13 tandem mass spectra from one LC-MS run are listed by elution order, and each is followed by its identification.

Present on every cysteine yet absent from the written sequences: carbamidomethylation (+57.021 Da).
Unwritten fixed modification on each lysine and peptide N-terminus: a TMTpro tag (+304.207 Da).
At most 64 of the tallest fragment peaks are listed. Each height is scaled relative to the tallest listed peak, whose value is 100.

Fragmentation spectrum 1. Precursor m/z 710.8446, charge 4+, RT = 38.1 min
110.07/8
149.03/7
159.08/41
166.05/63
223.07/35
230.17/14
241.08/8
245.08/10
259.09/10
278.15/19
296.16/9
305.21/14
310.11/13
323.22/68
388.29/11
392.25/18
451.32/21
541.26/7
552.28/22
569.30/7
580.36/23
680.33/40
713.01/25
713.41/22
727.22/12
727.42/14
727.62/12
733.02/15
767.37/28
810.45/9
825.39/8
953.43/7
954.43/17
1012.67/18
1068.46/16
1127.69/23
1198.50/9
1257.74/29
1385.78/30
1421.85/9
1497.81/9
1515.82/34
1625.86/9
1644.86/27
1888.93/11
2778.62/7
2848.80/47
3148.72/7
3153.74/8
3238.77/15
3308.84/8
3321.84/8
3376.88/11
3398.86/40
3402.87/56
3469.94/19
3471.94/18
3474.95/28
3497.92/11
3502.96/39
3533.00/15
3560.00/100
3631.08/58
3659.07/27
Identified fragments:
  305.21 cleaved tag
  392.25 b1
  451.32 y1
  552.28 b2
  580.36 y2
  680.33 b3
  767.37 b4
  953.43 b6
  1012.67 y3
  1068.46 b7
  1127.69 y4
  1385.78 y6
  1625.86 y8-H2O
Possible identities:
1. SCQSGEDEEEEEDKEK - 99%
Mods: only the fixed ones; Formula: C97[13C]21H189N23[15N]6O48S; Bond coverage: 11 of 15; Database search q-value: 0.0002; Residues whose order the peaks leave open: G5-E6

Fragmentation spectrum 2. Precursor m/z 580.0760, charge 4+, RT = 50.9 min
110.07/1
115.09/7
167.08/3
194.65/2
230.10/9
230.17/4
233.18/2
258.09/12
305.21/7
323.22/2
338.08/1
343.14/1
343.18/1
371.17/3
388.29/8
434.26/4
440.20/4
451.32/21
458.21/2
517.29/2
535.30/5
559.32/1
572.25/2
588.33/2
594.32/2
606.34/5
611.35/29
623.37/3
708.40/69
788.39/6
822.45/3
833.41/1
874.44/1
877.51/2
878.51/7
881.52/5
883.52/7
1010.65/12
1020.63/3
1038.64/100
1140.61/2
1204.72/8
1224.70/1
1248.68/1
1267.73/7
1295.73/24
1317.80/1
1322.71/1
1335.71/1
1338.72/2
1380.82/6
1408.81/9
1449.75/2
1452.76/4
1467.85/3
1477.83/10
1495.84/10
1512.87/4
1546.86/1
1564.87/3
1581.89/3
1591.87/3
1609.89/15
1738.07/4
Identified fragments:
  230.10 internal PC-CO
  258.09 internal PC
  305.21 cleaved tag
  371.17 internal PCL
  434.26 b1
  451.32 y1
  458.21 internal PCLS
  517.29 b2-H2O
  535.30 b2
  572.25 internal PCLSN
  588.33 b3-H2O
  594.32 y2-NH3
  606.34 b3
  611.35 y2
  708.40 y3
  822.45 y4
  1010.65 a4
  1020.63 b4-H2O
  1038.64 b4
  1267.73 a6
  1295.73 b6
  1380.82 a7
  1408.81 b7
  1467.85 a8
  1477.83 b8-H2O
  1495.84 b8
  1581.89 a9
  1591.87 b9-H2O
  1609.89 b9
Possible identities:
1. ETAKPCLSNPCK - 99%
Mods: only the fixed ones; Formula: C81[13C]21H172N20[15N]6O29S2; Bond coverage: 10 of 11; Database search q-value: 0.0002; Residues whose order the peaks leave open: P5-C6

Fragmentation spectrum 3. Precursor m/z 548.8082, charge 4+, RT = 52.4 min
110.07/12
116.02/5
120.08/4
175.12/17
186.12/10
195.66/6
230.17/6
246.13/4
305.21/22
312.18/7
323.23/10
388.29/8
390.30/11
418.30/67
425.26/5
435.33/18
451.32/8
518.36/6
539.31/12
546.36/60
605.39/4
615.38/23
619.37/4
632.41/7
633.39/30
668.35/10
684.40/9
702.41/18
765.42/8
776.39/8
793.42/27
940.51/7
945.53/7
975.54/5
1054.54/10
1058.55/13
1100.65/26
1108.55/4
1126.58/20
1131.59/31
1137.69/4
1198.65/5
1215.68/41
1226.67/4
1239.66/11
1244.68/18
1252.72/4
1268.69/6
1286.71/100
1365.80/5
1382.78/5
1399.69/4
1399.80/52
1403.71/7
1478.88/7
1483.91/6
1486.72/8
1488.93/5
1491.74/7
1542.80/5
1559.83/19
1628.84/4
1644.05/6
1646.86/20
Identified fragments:
  110.07 Imm-H
  175.12 y1
  305.21 cleaved tag
  312.18 y2
  390.30 a1
  418.30 b1
  425.26 y3
  518.36 a2
  539.31 y4
  546.36 b2
  605.39 a3
  615.38 b3-H2O
  619.37 internal ADK
  633.39 b3
  668.35 y5
  765.42 a4
  776.39 b4-NH3
  793.42 b4
  1100.65 y6
  1198.65 y7-NH3
  1215.68 y7
  1268.69 y8-H2O
  1286.71 y8
  1382.78 y9-NH3
  1399.80 y9
  1542.80 y10-NH3
  1559.83 y10
  1628.84 y11-H2O
  1646.86 y11
Possible identities:
1. LQSCLADKENLHR - 99%
Mods: only the fixed ones; Formula: C81[13C]14H160N24[15N]4O28S; Bond coverage: 12 of 12; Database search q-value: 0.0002; Residues whose order the peaks leave open: none

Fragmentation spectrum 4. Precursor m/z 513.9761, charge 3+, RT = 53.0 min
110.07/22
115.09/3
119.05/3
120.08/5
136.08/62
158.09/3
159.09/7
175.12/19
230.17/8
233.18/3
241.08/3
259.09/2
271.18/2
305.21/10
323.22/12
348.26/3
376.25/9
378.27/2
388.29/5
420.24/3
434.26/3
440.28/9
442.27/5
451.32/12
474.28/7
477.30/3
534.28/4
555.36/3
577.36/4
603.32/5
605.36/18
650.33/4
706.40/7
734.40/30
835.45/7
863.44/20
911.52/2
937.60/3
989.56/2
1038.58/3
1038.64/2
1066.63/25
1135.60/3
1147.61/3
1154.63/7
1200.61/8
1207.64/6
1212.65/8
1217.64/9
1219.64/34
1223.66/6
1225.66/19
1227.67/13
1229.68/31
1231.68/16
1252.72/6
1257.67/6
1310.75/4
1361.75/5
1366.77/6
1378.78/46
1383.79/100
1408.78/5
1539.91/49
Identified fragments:
  158.09 y1-NH3
  159.09 Imm-W
  175.12 y1
  271.18 y2-NH3
  305.21 cleaved tag
  348.26 a1
  376.25 b1
  474.28 y3
  603.32 y4
  937.60 b3
  1038.64 a4
  1066.63 b4
  1252.72 b5
  1539.91 precursor
Possible identities:
1. AKEEWLR - 90%
Mods: only the fixed ones; Formula: C58[13C]14H116N14[15N]4O18; Bond coverage: 5 of 6; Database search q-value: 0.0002; Source protein: Utrophin (Utrn, G3V7L1); Protein positions: 816-822; Residues whose order the peaks leave open: K2-E3

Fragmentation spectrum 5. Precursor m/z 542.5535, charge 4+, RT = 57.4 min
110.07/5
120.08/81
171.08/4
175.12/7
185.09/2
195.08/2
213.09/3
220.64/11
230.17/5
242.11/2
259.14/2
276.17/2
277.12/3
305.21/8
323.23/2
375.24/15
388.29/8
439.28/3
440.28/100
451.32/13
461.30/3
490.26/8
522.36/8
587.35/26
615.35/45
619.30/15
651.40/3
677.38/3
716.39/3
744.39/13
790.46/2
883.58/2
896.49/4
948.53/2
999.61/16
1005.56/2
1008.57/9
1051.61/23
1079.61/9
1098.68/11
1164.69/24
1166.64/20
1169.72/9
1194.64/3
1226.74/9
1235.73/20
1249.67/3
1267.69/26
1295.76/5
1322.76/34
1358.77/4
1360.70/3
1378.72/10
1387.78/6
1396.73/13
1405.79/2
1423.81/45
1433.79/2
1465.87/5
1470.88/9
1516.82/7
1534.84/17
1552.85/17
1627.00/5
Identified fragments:
  120.08 Imm-F
  175.12 y1
  259.14 y2-NH3
  276.17 y2
  277.12 internal FE
  305.21 cleaved tag
  375.24 y3
  440.28 a1
  490.26 y4
  587.35 a2
  615.35 b2
  619.30 y5
  677.38 internal KED
  716.39 a3
  744.39 b3
  790.46 internal LKED
  1051.61 y6
  1164.69 y7
  1235.73 y8
  1322.76 y9
  1405.79 y10-H2O
  1423.81 y10
  1534.84 y11-H2O
  1552.85 y11
Possible identities:
1. YFETSALKEDVTR - 99%
Mods: only the fixed ones; Formula: C85[13C]14H157N19[15N]4O30; Bond coverage: 11 of 12; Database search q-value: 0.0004; Source protein: Microtubule-associated protein 2 (Map2, P15146); Protein positions: 572-584; Residues whose order the peaks leave open: Y1-F2

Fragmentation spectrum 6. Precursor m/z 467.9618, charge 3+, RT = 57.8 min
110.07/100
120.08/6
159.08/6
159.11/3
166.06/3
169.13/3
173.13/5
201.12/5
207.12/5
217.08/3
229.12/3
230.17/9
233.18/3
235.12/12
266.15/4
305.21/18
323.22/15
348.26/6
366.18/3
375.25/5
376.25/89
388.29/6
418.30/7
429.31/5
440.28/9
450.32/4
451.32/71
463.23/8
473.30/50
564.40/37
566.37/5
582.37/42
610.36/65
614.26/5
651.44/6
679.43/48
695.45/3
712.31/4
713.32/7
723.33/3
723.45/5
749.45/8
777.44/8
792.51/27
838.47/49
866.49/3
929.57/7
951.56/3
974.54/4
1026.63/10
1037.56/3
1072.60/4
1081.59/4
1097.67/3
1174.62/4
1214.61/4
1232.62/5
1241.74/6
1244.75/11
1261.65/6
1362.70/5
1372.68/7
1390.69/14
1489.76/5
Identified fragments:
  110.07 Imm-H
  201.12 internal LD-CO
  207.12 internal PH-CO
  229.12 internal LD
  235.12 internal PH
  305.21 cleaved tag
  348.26 a1
  366.18 internal HLD
  376.25 b1
  451.32 y1
  463.23 internal PHLD
  473.30 b2
  564.40 y2
  582.37 a3
  610.36 b3
  679.43 y3
  695.45 a4
  723.45 b4
  792.51 y4
  838.47 b5
  929.57 y5
  951.56 b6
  1026.63 y6
Possible identities:
1. APHLDLK - 99%
Mods: only the fixed ones; Formula: C52[13C]14H110N12[15N]4O16; Bond coverage: 6 of 6; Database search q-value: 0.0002; Source protein: Secretogranin-1 (Chgb, O35314); Protein positions: 589-595; Residues whose order the peaks leave open: none

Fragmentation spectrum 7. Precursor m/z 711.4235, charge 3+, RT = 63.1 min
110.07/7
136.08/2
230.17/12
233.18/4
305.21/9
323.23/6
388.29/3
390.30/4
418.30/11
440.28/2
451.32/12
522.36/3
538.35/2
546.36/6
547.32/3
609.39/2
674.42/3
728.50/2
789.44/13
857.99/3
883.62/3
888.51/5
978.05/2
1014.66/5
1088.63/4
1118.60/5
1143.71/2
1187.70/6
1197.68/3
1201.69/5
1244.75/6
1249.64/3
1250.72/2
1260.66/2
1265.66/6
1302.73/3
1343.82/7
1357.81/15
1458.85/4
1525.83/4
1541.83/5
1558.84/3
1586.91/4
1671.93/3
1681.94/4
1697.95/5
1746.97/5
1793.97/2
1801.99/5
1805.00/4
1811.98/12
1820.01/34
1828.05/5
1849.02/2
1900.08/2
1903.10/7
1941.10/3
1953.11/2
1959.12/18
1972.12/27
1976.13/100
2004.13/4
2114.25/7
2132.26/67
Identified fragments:
  305.21 cleaved tag
  390.30 a1
  418.30 b1
  451.32 y1
  546.36 b2
  674.42 b3
  789.44 b4
  857.99 y9++
  883.62 y2
  888.51 b5
  1014.66 y3
  1118.60 b7
  1143.71 y4
  1244.75 y5
  1249.64 b8
  1343.82 y6
  1458.85 y7
  1586.91 y8
  1681.94 b9
  1697.95 y9-NH3
  2132.26 precursor
Possible identities:
1. LQQDVTEMKK - 99%
Mods: only the fixed ones; Formula: C75[13C]21H165N17[15N]6O27S; Bond coverage: 9 of 9; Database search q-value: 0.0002; Residues whose order the peaks leave open: none

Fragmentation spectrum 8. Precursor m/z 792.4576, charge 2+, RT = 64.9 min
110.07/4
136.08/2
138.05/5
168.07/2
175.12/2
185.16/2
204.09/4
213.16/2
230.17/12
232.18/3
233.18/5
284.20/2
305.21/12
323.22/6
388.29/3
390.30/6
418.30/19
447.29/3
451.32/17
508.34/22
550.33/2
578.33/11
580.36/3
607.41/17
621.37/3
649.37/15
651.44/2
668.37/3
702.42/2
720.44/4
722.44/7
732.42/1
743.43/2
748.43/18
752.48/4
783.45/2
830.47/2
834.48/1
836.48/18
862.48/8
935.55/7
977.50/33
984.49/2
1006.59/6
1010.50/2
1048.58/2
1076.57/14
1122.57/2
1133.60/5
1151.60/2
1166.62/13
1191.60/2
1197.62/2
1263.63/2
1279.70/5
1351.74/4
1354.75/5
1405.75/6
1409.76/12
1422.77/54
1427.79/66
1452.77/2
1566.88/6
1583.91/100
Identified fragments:
  305.21 cleaved tag
  390.30 a1
  418.30 b1
  451.32 y1
  508.34 y2
  550.33 a2
  578.33 b2
  607.41 y3
  621.37 a3
  649.37 b3
  720.44 a4
  722.44 y4
  748.43 b4
  783.45 precursor-H2O++
  834.48 a5
  836.48 y5
  862.48 b5
  935.55 y6
  977.50 b6
  1006.59 y7
  1048.58 a7
  1076.57 b7
  1133.60 b8
  1166.62 y8
  1583.91 precursor
Possible identities:
1. LCAVNDVGK - 99%
Mods: only the fixed ones; Formula: C56[13C]14H120N14[15N]4O20S; Bond coverage: 8 of 8; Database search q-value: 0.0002; Source protein: Sidekick cell adhesion molecule 2 (Sdk2, A0A0G2K999); Protein positions: 668-676; Residues whose order the peaks leave open: none

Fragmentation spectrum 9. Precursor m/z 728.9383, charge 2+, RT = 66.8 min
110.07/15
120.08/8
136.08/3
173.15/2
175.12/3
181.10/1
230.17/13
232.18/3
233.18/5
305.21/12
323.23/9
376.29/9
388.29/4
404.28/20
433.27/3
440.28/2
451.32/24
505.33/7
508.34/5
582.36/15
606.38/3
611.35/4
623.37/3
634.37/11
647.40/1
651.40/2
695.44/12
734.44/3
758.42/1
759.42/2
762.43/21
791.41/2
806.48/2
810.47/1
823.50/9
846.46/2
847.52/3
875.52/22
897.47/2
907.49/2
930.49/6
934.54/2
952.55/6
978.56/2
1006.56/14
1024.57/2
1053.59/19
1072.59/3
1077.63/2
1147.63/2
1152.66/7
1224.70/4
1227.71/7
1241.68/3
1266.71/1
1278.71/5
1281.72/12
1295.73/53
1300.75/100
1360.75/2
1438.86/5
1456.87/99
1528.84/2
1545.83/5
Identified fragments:
  305.21 cleaved tag
  376.29 a1
  404.28 b1
  451.32 y1
  505.33 b2
  582.36 y2
  606.38 a3
  634.37 b3
  695.44 y3
  734.44 a4
  762.43 b4
  806.48 y4-NH3
  823.50 y4
  847.52 a5
  875.52 b5
  934.54 y5-H2O
  952.55 y5
  978.56 a6
  1006.56 b6
  1053.59 y6
  1456.87 precursor
Possible identities:
1. VTEQLMK - 99%
Mods: only the fixed ones; Formula: C52[13C]14H115N11[15N]4O18S; Bond coverage: 6 of 6; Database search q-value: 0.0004; Residues whose order the peaks leave open: none

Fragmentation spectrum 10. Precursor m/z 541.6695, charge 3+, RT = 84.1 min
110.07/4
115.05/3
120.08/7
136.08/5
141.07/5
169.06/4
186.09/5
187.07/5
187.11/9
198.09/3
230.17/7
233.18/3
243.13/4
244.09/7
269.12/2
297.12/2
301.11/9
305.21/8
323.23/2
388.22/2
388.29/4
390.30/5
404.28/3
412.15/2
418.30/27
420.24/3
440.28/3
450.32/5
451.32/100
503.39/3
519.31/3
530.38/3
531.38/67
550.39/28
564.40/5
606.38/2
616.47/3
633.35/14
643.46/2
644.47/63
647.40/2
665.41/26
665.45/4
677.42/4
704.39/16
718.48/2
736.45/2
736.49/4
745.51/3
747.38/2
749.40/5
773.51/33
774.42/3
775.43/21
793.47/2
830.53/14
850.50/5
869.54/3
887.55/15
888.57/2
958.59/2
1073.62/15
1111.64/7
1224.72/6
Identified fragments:
  115.05 internal GG
  169.06 internal EG-H2O
  186.09 internal GGA
  187.07 internal EG
  243.13 internal LE
  244.09 internal EGG
  301.11 internal GGAD
  305.21 cleaved tag
  390.30 a1
  418.30 b1
  451.32 y1
  503.39 a2
  531.38 b2
  550.39 y2
  616.47 a3
  644.47 b3
  647.40 y3-H2O
  665.41 y3
  736.45 y4
  745.51 a4
  773.51 b4
  793.47 y5
  830.53 b5
  850.50 y6
  869.54 b6-H2O
  887.55 b6
  958.59 b7
  1073.62 b8
Possible identities:
1. LLLEGGADVK - 99%
Mods: only the fixed ones; Formula: C61[13C]14H129N13[15N]4O21; Bond coverage: 9 of 9; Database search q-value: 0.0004; Source protein: RCG45481, isoform CRA_a (Asb6, A6JU06); Protein positions: 193-202; Residues whose order the peaks leave open: none

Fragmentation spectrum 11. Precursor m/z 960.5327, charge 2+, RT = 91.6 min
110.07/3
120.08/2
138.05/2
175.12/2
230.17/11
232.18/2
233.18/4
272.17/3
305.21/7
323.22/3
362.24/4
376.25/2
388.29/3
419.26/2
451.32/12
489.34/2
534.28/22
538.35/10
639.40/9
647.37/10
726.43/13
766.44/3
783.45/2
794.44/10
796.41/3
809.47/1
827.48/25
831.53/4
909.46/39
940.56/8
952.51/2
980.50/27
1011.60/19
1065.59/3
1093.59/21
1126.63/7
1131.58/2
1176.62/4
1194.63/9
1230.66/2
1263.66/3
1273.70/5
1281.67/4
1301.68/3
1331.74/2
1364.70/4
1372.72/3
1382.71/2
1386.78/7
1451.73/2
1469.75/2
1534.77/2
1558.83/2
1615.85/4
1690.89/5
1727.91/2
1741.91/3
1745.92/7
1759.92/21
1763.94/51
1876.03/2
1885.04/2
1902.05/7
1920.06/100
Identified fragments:
  120.08 Imm-F
  305.21 cleaved tag
  362.24 b1
  419.26 b2
  451.32 y1
  534.28 b3
  538.35 y2
  639.40 y3
  647.37 b4
  726.43 y4
  766.44 a5
  794.44 b5
  809.47 y5-H2O
  827.48 y5
  909.46 b6
  940.56 y6
  952.51 a7
  980.50 b7
  1011.60 y7
  1065.59 a8
  1093.59 b8
  1126.63 y8
  1176.62 b9-H2O
  1194.63 b9
  1263.66 b10-H2O
  1273.70 y9
  1281.67 b10
  1364.70 b11-H2O
  1382.71 b11
  1386.78 y10
  1451.73 b12-H2O
  1469.75 b12
  1558.83 y12
  1920.06 precursor
Possible identities:
1. GGDLFDAITSTSK - 99%
Mods: only the fixed ones; Formula: C72[13C]14H140N16[15N]4O28; Bond coverage: 12 of 12; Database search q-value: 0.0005; Residues whose order the peaks leave open: none
Another precursor seems to contribute: YGAAEPHTVAAFLGGAAAQEVIK (3+), giving b5 796.41, b8 1131.58, b10 1301.68, b11 1372.72

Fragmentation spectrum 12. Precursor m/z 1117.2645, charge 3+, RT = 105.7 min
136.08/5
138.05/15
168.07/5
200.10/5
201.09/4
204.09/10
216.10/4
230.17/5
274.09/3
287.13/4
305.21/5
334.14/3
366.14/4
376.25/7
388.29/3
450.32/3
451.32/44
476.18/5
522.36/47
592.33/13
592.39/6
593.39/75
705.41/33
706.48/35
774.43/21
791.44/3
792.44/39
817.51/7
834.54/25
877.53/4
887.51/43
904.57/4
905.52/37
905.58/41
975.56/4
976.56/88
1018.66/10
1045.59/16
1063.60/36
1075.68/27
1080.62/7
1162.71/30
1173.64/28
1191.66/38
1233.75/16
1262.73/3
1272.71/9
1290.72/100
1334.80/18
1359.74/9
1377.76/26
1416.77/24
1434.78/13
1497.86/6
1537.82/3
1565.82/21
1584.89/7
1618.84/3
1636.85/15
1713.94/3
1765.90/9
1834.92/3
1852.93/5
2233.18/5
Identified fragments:
  136.08 Imm-Y
  200.10 internal AQ
  201.09 internal AE
  216.10 internal SQ
  287.13 internal ASQ
  305.21 cleaved tag
  376.25 b1
  451.32 y1
  522.36 y2
  592.33 b3
  593.39 y3
  705.41 b4
  706.48 y4
  774.43 b5-H2O
  792.44 b5
  817.51 y5-NH3
  834.54 y5
  877.53 a6
  887.51 b6-H2O
  905.52 b6
  905.58 y6
  976.56 b7
  1018.66 y7
  1045.59 b8-H2O
  1063.60 b8
  1075.68 y8
  1162.71 y9
  1173.64 b9-H2O
  1191.66 b9
  1233.75 y10
  1262.73 a10
  1272.71 b10-H2O
  1290.72 b10
  1334.80 y11
  1359.74 b11-H2O
  1377.76 b11
  1416.77 b12-H2O
  1434.78 b12
  1497.86 y12
  1537.82 a13
  1565.82 b13
  1584.89 y13
  1618.84 b14-H2O
  1636.85 b14
  1713.94 y14
  1765.90 b15
  1834.92 b16-H2O
  1852.93 b16
Possible identities:
1. ASEISIASQVSGMAESYTASGIAQIAAK - 99%
Mods: only the fixed ones; Formula: C132[13C]14H243N33[15N]4O49S; Bond coverage: 26 of 27; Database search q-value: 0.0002; Source protein: Phosphatidylinositol transfer protein, membrane-associated 2 (Pitpnm2, F1LXD6); Protein positions: 869-896; Residues whose order the peaks leave open: S2-E3

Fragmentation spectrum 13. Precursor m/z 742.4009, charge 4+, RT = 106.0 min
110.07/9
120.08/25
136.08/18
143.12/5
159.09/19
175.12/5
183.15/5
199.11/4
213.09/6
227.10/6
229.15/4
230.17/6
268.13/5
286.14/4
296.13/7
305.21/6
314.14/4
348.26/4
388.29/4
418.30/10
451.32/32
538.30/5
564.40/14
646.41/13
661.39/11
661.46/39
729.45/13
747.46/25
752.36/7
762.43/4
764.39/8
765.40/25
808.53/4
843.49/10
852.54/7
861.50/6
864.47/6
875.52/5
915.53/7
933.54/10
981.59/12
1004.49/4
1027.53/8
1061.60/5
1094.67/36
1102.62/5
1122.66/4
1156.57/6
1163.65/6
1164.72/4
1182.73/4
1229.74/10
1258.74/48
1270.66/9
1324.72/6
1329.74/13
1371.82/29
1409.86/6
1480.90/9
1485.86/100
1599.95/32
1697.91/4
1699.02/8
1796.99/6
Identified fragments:
  120.08 Imm-F
  159.09 Imm-W
  268.13 internal TPS-H2O
  286.14 internal TPS
  305.21 cleaved tag
  418.30 b1
  451.32 y1
  564.40 y2
  646.41 b3
  661.46 y3
  729.45 b4-H2O
  747.46 b4
  808.53 y4
  915.53 b5-H2O
  933.54 b5
  1061.60 b6
Possible identities:
1. LEVTWQTPSTWPDPESFPLK - 90%
Mods: only the fixed ones; Formula: C127[13C]14H210N26[15N]4O39; Bond coverage: 9 of 19; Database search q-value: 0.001; Source protein: Ciliary neurotrophic factor receptor subunit alpha (Cntfr, Q08406); Protein positions: 222-241; Residues whose order the peaks leave open: E2-V3, T7-S16

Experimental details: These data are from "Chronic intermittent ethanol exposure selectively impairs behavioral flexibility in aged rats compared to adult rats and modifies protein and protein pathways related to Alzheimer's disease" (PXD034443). Source species: Rattus norvegicus. Conditions of this sample: material: hippocampus; time: young adult (8 weeks old at start); tmt mix: ethanol gavage and water gavage rats; fraction: 7. The protease here was trypsin. What were the spectra measured on? Q Exactive HF.